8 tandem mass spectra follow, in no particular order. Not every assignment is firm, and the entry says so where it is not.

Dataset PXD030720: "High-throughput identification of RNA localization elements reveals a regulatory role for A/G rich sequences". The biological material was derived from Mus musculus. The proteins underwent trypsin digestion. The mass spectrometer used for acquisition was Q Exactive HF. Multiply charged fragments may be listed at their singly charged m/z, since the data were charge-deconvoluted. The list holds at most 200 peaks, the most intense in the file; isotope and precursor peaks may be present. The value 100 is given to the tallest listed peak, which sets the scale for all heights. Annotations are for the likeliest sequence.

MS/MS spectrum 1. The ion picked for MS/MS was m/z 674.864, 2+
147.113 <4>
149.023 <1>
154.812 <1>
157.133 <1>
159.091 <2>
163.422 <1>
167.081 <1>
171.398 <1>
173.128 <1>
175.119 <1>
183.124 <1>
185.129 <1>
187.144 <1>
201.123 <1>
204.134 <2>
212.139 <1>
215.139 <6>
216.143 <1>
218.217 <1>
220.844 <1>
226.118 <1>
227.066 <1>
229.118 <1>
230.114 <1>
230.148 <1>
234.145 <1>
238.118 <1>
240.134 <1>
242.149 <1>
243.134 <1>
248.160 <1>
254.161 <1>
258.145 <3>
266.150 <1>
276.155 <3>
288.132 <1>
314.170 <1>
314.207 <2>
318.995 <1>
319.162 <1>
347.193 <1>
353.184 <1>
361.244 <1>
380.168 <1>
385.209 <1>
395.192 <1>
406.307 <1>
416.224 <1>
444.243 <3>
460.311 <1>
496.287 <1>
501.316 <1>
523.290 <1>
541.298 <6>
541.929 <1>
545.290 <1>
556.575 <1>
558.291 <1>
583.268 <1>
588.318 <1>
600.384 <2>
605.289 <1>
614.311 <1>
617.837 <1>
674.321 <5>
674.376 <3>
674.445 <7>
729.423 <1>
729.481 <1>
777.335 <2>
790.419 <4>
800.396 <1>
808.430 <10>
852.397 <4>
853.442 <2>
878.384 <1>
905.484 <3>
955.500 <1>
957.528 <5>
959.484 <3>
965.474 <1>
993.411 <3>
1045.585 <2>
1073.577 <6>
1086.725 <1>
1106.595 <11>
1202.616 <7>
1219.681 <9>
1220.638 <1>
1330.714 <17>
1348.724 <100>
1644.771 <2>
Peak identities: y1 147.113 | a2 215.139 | a2 M+1 216.143 | internal PGA 226.118 | b2 243.134 | y2-H2O 258.145 | internal PPA 266.150 | y2 276.155 | y3 347.193 | internal ASPP 353.184 | internal PPAE 395.192 | y4 444.243 | b4 496.287 | y5-H2O 523.290 | y5 541.298 | y11-NH3++ 545.290 | b8-H2O 790.419 | b8 808.430 | y9 853.442 | b9 905.484 | a11 1045.585 | b11 1073.577 | y11 1106.595 | b12 1202.616 | y12 1219.681 | parent 1348.724
Proposed peptide: ELPRPGASPPAEK (high, 99%)
Monoisotopic mass: 1347.7147 Da; Intensity explained: 67%; Neutral mass: 1347.713 Da

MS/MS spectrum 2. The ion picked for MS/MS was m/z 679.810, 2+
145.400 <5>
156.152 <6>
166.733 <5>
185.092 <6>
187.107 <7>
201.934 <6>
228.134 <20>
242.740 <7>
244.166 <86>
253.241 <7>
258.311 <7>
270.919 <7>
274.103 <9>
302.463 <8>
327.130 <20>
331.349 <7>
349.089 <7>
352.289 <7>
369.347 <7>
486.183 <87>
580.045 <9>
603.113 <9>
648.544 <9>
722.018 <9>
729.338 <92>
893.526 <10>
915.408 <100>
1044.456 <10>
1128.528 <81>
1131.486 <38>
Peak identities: internal VS 187.107 | b3 228.134 | y2 244.166 | internal SEG 274.103 | internal PDTGD 486.183 | y7 729.338 | y9 915.408 | y10 1044.456 | y11 1131.486
Proposed peptide: GAVSEGEPDTGDPK (fairly high, 90%)
Monoisotopic mass: 1357.5998 Da; Intensity explained: 65%; Neutral mass: 1357.605 Da

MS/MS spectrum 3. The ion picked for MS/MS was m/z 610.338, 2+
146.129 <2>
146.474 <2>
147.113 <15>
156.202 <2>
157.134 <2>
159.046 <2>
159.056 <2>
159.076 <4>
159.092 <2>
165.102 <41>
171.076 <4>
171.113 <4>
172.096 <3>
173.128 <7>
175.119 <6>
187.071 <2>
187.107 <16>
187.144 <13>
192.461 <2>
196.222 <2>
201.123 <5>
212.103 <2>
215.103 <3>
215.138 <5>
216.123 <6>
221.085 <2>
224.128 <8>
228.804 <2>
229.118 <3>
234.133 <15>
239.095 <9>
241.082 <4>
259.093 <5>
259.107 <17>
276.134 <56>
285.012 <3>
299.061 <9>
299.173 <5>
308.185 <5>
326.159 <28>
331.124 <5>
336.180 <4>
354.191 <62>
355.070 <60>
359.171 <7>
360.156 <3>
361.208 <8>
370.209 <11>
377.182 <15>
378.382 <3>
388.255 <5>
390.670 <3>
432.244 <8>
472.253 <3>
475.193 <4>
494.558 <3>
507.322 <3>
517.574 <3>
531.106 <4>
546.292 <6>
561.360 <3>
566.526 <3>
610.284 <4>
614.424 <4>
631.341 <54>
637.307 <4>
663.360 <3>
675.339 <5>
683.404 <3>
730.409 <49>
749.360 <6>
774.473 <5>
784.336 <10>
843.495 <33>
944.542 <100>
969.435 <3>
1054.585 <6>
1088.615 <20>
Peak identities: y1 147.113 | internal VA 171.113 | internal VD-CO 187.107 | internal TL-CO 187.144 | internal VD 215.103 | internal TL 215.138 | b2-NH3 259.107 | b2 276.134 | internal VAQ 299.173 | b3-H2O 359.171 | b3-NH3 360.156 | y3 361.208 | internal VAQA 370.209 | b3 377.182 | y4 432.244 | b4-H2O 472.253 | y6 631.341 | y7 730.409 | y8 843.495 | y9 944.542 | y10-H2O 1054.585
Proposed peptide: FQTLVAQAVDK (high, 99%)
Monoisotopic mass: 1218.6608 Da; Intensity explained: 50%; Neutral mass: 1218.661 Da

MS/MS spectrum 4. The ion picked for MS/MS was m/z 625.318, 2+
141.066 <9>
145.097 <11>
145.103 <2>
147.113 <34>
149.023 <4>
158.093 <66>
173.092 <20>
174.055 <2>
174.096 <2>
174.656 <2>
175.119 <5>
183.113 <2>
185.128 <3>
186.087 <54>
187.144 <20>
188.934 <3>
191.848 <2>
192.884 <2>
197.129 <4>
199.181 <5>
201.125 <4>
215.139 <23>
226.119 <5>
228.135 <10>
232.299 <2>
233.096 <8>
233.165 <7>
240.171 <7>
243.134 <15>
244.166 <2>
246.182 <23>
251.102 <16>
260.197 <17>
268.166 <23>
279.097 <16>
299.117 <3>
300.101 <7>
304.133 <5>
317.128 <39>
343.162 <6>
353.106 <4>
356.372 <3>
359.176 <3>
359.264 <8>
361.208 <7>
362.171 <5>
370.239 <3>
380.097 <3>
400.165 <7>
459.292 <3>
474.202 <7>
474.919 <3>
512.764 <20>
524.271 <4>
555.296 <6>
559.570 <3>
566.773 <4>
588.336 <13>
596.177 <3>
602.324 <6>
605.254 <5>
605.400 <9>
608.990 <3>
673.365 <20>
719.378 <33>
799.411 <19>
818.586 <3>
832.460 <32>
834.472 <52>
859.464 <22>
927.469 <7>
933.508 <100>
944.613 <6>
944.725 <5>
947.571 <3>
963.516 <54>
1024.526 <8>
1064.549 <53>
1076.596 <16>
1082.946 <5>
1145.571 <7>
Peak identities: y1 147.113 | a2 158.093 | b2 186.087 | internal TL-CO 187.144 | internal TL-H2O 197.129 | internal TL 215.139 | internal NL 228.135 | internal MT 233.096 | y2 246.182 | b3-H2O 299.117 | b3-NH3 300.101 | internal AMT 304.133 | b3 317.128 | internal NLD 343.162 | internal LMN 359.176 | y3 361.208 | b4-H2O 400.165 | internal MNLD 474.202 | y5 588.336 | y6 719.378 | y7 832.460 | y8 933.508 | y9 1064.549
Proposed peptide: NAMTLMNLDVK (high, 99%)
Monoisotopic mass: 1248.6206 Da; Intensity explained: 52%; Neutral mass: 1248.621 Da

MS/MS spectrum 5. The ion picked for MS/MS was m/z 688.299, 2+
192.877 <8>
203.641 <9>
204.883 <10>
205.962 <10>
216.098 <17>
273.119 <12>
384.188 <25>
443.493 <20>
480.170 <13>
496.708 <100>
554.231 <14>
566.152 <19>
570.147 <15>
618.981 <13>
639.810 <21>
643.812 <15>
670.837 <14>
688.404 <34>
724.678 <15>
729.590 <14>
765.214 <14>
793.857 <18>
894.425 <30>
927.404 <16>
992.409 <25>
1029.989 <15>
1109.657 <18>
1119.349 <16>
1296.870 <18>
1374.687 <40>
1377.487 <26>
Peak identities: b2 216.098 | b3 273.119
Proposed peptide: SQGSNYNSNYNK (low, 60%)
Neutral mass: 1374.583 Da

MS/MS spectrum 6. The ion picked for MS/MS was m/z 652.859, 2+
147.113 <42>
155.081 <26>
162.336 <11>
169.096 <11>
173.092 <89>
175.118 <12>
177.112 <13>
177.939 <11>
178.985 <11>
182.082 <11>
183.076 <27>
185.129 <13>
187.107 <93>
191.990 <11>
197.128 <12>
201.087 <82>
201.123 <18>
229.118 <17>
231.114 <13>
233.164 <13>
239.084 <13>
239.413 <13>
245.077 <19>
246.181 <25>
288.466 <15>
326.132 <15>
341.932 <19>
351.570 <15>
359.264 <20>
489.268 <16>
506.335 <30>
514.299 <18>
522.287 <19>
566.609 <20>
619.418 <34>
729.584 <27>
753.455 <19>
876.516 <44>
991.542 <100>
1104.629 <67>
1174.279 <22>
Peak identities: y1 147.113 | a2 173.092 | b2-H2O 183.076 | internal AL 185.129 | b2 201.087 | internal LD-CO 201.123 | internal LD 229.118 | internal DE 245.077 | y2 246.181 | y3 359.264 | y4 506.335 | y5 619.418 | y7 876.516 | y8 991.542 | y9 1104.629
Proposed peptide: EALDEQLFLVK (high, 99%)
Monoisotopic mass: 1303.7024 Da; Intensity explained: 57%; Neutral mass: 1303.703 Da

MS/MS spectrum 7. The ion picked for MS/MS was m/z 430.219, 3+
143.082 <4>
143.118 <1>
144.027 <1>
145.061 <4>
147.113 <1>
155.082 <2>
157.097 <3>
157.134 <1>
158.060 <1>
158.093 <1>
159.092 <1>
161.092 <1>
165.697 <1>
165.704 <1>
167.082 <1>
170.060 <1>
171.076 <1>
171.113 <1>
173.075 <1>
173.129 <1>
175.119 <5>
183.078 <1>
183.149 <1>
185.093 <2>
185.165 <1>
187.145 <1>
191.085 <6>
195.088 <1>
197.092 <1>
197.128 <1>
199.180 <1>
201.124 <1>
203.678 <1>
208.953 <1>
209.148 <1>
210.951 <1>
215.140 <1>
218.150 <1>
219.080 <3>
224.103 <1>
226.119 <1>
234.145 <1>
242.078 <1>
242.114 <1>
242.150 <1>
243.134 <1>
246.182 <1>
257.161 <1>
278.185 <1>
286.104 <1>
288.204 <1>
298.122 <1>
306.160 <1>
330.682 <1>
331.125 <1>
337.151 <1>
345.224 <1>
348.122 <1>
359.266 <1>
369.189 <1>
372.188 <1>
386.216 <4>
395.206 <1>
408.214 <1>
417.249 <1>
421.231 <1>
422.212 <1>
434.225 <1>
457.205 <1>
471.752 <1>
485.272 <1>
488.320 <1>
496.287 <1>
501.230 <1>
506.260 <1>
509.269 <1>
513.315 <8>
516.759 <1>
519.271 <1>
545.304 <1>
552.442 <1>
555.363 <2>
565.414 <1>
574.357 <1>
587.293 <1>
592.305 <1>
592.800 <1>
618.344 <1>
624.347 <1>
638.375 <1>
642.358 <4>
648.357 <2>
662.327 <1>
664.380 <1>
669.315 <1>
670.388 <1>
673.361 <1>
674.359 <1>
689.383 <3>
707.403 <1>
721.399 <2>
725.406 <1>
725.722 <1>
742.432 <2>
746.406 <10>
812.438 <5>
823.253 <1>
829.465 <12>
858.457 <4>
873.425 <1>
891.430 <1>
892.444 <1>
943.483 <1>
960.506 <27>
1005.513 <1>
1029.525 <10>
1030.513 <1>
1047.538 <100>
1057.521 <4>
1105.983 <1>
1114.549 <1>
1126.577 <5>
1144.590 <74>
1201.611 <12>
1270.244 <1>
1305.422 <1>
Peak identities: b2 145.061 | internal GP 155.082 | internal PS-CO 157.097 | y1-NH3 158.093 | internal PS-H2O 167.082 | internal SL-CO 173.129 | y1 175.119 | internal PS 185.093 | internal SM-CO 191.085 | internal SL 201.124 | internal SM 219.080 | b3-H2O 224.103 | b3 242.114 | y3-NH3 369.189 | y3 386.216 | y8-H2O++ 471.752 | y11-H2O++ 592.305 | y11-NH3++ 592.800 | y5-NH3 638.375 | y6-NH3 725.406 | y6 742.432 | y7-NH3 812.438 | y7 829.465 | y8-NH3 943.483 | y8 960.506 | y9-H2O 1029.525 | y9-NH3 1030.513 | y9 1047.538 | y10-H2O 1126.577 | y10 1144.590 | y11 1201.611
Proposed peptide: SGPSMSSLRPNR (high, 99%)
Monoisotopic mass: 1287.6354 Da; Intensity explained: 79%; Neutral mass: 1287.635 Da

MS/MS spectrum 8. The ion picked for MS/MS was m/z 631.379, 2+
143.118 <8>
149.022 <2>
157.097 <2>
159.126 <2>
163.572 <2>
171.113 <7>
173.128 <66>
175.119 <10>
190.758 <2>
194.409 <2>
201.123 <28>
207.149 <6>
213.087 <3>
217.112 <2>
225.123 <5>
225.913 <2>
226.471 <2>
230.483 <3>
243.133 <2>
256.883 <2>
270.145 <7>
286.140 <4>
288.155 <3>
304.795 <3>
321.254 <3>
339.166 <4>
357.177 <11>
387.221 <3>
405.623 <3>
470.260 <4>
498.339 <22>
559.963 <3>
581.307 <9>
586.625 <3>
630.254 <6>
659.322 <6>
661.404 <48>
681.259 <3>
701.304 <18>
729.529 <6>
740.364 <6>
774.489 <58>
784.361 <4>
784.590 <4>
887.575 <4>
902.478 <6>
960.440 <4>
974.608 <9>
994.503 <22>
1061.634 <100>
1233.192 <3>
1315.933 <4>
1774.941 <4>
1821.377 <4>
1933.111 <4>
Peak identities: a2 173.128 | y1 175.119 | b2 201.123 | b3-H2O 270.145 | b3 288.155 | b4-H2O 357.177 | internal VSSI 387.221 | b5-H2O 470.260 | y4 498.339 | y5 661.404 | y6 774.489 | y7 887.575 | y8 974.608 | y9 1061.634
Proposed peptide: TVSSILYPLLR (high, 99%)
Monoisotopic mass: 1260.7442 Da; Intensity explained: 66%; Neutral mass: 1260.743 Da